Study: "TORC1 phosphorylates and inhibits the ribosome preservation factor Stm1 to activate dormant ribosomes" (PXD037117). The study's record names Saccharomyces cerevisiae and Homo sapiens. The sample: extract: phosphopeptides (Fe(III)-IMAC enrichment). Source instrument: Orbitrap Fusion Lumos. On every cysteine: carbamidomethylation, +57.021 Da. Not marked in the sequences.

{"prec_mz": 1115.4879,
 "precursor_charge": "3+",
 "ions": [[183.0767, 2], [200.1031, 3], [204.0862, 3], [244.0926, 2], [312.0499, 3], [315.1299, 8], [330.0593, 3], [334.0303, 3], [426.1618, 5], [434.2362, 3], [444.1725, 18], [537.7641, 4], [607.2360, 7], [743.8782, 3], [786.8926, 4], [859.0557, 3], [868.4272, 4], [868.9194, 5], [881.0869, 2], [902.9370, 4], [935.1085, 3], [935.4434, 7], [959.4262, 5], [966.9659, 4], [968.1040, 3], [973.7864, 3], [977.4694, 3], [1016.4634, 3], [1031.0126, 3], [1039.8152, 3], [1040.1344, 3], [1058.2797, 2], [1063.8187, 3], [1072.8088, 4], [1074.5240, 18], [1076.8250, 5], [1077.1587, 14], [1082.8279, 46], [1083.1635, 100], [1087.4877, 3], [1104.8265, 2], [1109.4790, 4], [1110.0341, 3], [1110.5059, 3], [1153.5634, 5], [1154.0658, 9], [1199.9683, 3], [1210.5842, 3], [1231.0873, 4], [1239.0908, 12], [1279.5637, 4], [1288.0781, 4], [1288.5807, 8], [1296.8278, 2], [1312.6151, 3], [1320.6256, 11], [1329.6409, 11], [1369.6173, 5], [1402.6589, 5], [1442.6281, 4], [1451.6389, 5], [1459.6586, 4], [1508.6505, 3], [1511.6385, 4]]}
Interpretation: [Acetyl]-SAQDYYGNSASKQS[Phospho]YSRPSAPPPGYETASR - 98%
Formula: C140H207N40O54P
Monoisotopic mass: 3343.4419 Da
Backbone bonds with an ion: 11 of 29
Measured neutral mass: 3343.442 Da
Residues the ladder does not order: S1-Q3, G7-Q13, S16-R17, P18-A20, P22-E26, T27-R30
Ions assigned: y4 434.2362 | y9 977.4694 | y10 1074.5240 | y10^2 537.7641 | y13 1329.6409 | y15^2 786.8926 | y16^2 868.4272 | y24^2 1288.0781 | y25^2 1369.6173 | y27^2 1508.6505 | b4 444.1725 | b5 607.2360 | b13 1442.6281 | y13-NH3 1312.6151 | y17-H3PO4^2 902.9370 | y18-H3PO4^2 966.9659 | y19-H3PO4^2 1031.0126 | y21-H3PO4^2 1110.0341 | y22-H3PO4^2 1153.5634 | y23-H3PO4^2 1210.5842 | y24-H3PO4^2 1239.0908 | y24-NH3^2 1279.5637 | y25-H3PO4^2 1320.6256 | y27-H3PO4^2 1459.6586 | b2-H2O 183.0767 | b4-H2O 426.1618 | b14-H3PO4 1511.6385 | prec-H3PO4^3 1082.8279 | prec-H2O^3 1109.4790 | internal AQ 200.1031 | internal QD 244.0926 | internal AQD 315.1299 | y16^2 13C 868.9194 | prec-H3PO4^3 13C 1083.1635 | y22-H3PO4^2 13C 1154.0658 | y24^2 13C 1288.5807